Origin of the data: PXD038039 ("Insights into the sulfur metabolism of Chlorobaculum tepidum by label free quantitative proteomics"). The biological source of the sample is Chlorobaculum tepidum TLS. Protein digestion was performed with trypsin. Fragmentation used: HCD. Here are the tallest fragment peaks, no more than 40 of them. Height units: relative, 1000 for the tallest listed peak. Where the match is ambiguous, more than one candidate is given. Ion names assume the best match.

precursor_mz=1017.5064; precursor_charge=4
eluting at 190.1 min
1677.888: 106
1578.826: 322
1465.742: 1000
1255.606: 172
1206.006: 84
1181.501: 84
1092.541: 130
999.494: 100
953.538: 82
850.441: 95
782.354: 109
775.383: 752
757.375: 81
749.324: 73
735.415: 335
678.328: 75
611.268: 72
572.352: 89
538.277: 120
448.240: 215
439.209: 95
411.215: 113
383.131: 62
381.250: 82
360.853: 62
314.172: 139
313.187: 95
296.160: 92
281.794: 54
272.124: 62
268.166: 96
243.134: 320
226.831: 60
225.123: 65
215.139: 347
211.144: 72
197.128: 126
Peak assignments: 572.352 [y5], 735.415 [y6 +Y], 850.441 [y7 +D], 1092.541 [y10 +GGQ], 1255.606 [y11 +Y], 1465.742 [y13 +PI], 1578.826 [y14 +L], 1677.888 [y15 +V], 243.134 [b2 +EL], 314.172 [b3 +A], 225.123 [b2-18], 296.160 [b3-18], 215.139 [a2], 211.144 [int LP], 272.124 [int AEA], 313.187 [int AIQ], 439.209 [int PGFH], 538.277 [int PGFHV]
Candidates:
  ELAIQVAEAFHTYAEFMPGFHVLPIYGGQDYGVQIR (0.90)
Explained intensity: 61%; Protein match: ATP-dependent RNA helicase DeaD (deaD-1, Q8KET5); Protein positions: 106-141; Taxon: Chlorobaculum tepidum; Measured neutral mass: 4065.996 Da; Order not fixed by the main ion series: E1-L2, I4-H21, P24-I25, G27-Q29, G32-R36